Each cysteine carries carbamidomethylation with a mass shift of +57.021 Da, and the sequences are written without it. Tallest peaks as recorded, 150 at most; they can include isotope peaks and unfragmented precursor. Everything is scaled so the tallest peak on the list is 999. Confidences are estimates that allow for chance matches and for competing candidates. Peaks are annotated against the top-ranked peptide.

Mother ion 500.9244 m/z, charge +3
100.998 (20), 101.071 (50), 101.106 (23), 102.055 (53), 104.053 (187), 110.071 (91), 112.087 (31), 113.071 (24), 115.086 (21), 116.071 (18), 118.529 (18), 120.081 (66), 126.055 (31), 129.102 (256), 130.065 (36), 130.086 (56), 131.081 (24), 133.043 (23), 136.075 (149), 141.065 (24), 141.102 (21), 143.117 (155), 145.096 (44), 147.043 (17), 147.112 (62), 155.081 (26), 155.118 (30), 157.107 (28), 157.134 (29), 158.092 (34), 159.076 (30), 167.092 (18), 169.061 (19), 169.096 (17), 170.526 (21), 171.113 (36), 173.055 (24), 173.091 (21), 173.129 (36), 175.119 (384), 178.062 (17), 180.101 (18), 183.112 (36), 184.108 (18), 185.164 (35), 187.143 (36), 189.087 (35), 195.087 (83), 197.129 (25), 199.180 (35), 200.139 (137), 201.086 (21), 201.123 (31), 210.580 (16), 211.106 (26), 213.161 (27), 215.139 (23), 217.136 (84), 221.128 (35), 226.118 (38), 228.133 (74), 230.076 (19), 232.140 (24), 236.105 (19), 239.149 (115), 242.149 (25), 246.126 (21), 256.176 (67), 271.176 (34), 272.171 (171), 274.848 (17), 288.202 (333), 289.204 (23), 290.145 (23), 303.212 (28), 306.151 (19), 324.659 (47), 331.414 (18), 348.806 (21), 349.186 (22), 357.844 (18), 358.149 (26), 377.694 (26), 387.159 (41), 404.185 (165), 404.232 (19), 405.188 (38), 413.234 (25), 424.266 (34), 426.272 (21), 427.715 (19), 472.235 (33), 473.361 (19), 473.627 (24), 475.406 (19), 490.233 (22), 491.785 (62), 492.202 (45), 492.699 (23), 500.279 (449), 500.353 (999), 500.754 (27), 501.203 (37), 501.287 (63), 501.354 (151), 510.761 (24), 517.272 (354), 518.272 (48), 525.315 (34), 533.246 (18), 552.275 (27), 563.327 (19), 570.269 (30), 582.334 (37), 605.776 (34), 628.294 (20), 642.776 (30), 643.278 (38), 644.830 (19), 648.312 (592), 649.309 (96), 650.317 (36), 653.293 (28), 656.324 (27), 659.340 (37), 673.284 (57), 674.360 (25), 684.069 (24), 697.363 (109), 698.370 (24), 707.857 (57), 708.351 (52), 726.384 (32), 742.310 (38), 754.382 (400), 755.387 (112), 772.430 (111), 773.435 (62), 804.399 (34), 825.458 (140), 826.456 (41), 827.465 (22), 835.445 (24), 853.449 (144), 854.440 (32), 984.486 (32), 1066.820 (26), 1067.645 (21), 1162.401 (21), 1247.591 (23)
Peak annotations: y1 +R = 175.119 | y2 +D = 290.145 | y3 +N = 404.185 | y4 +L = 517.272 | y5 +M = 648.312 | y5 2+ = 324.659 | y7 +GV = 804.399 | b2 +VR = 256.176 | b4 +PA = 424.266 | b5 +T = 525.315 | b6 +G = 582.334 | b7 +N[+0.9840] = 697.363 | b7 2+ = 349.186 | b8 +G = 754.382 | b8 2+ = 377.694 | b9 +V = 853.449 | b10 +M = 984.486 | y1-H2O = 157.107 | y1-NH3 = 158.092 | y3-NH3 = 387.159 | b2-NH3 = 239.149 | b2-NH3 2+ = 120.081 | b9-H2O = 835.445 | a8 = 726.384 | a9 = 825.458 | TG-CO internal = 131.081 | TG-H2O internal = 141.065 | PA-CO internal = 141.102 | AT-CO internal = 145.096 | AT-H2O internal = 155.081 | TG internal = 159.076 | PA internal = 169.096 | GN[+0.9840] internal = 173.055 | AT internal = 173.091 | LN-CO internal = 200.139 | LN internal = 228.133 | ND internal = 230.076 | immonium M = 104.053 | immonium R-NH3 = 112.087 | y3 13C = 405.188 | y4 13C = 518.272 | b7 13C = 698.370 | b8 13C = 755.387 | a9 13C = 826.456 | a9 13C2 = 827.465
Peptide matches:
1. VRPATGN[+0.9840]GVMLNDR, 0.99
Chemical formula: C61H105N21O21S; Calculated monoisotopic mass: 1499.7515 Da; Error: -0.1 ppm; Bond coverage: 11 of 13; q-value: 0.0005; Observed mass: 1499.751 Da

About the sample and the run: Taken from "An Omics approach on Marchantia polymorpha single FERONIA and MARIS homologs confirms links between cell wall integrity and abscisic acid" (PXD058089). The sample was taken from Marchantia polymorpha. Recorded for this sample: run type: fraction series; material: thallus with rhizoids; pooled conditions: Tak-1, Tak-2, Mpfer-1, Mpmri-1; extract: strong cation exchange fractionation; fraction: SCX fraction 8. The digest was prepared with trypsin. Tandem mass spectra were obtained on Q Exactive Plus by means of HCD fragmentation.